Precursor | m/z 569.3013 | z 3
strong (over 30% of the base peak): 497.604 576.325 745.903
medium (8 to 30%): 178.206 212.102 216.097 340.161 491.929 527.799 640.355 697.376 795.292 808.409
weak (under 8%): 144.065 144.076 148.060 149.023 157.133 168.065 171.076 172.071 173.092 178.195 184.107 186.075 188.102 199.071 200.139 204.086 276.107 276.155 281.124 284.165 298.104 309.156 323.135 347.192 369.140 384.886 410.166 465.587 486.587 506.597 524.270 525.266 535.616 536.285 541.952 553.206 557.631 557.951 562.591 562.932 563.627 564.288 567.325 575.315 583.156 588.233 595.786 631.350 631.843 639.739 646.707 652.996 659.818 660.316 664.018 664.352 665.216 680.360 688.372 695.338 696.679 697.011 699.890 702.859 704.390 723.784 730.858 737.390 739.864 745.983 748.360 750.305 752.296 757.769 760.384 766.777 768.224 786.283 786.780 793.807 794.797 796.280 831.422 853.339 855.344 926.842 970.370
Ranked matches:
* TNPNQPPPRHPPTRP, 0.99
Elemental formula: C74H116N26O21; Explained intensity: 57%; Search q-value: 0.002; Taxon: Physcomitrium patens; Observed mass: 1704.882 Da; Residues whose order the peaks leave open: P7-R9, P11-P15
Explained peaks: y5 = 567.325 | y5++ = 284.165 | y6 = 704.390 | y9++ = 527.799 | y10++ = 576.325 | y11++ = 640.355 | y12++ = 697.376 | y13++ = 745.903 | y13+++ = 497.604 | y14+++ = 535.616 | b2 = 216.097 | y11-H2O++ = 631.350 | y11-NH3++ = 631.843 | y12-H2O++ = 688.372 | y13-NH3++ = 737.390 | b2-NH3 = 199.071 | b4-NH3 = 410.166 | a2 = 188.102 | p-NH3+++ = 563.627 | internal-NP-CO = 184.107 | internal-NP = 212.102 | internal-PNQ = 340.161

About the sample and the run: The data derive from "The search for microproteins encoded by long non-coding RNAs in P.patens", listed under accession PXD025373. The sample comes from Physcomitrium patens. Sample conditions: material: gametophore; extract: endogenous peptides. Protease treatment was omitted before the peptides were measured. Run on Q Exactive HF, fragmented with HCD.